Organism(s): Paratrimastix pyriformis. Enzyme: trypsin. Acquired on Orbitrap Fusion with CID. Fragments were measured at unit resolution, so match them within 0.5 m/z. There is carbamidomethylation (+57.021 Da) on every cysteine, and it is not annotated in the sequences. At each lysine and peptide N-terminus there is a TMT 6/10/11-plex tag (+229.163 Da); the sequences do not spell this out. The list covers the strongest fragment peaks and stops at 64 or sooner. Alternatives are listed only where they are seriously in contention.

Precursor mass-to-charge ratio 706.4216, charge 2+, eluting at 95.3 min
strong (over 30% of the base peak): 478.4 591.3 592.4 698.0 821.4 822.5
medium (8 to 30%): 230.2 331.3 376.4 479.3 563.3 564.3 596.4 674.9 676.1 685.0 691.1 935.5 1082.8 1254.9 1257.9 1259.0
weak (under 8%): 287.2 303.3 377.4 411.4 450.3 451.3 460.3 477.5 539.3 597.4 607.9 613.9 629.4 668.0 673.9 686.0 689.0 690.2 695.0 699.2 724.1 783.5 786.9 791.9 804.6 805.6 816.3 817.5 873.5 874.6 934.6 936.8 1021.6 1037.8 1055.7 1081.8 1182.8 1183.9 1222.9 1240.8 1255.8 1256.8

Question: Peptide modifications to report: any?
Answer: No, none to report.

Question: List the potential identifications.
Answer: TFLPQGYK (0.99)

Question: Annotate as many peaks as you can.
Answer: a1 303.3, b1 331.3, y1 376.4, y1 isotope 377.4, y5++ 411.4, a2 450.3, b2-H2O 460.3, b2 478.4, b2 isotope 479.3, y2 539.3, a3 563.3, b3 591.3, y3 596.4, y3 isotope 597.4, y5-NH3 804.6, y5 821.4, b6 873.5, y6 934.6, y7 1081.8

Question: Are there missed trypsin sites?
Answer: No missed cleavages.

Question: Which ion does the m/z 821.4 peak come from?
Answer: The peak at m/z 821.4 is the ion y5, which here means the last 5 residues (PQGYK), charge 1+.

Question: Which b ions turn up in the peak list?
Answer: b1, b2, b3 and b6.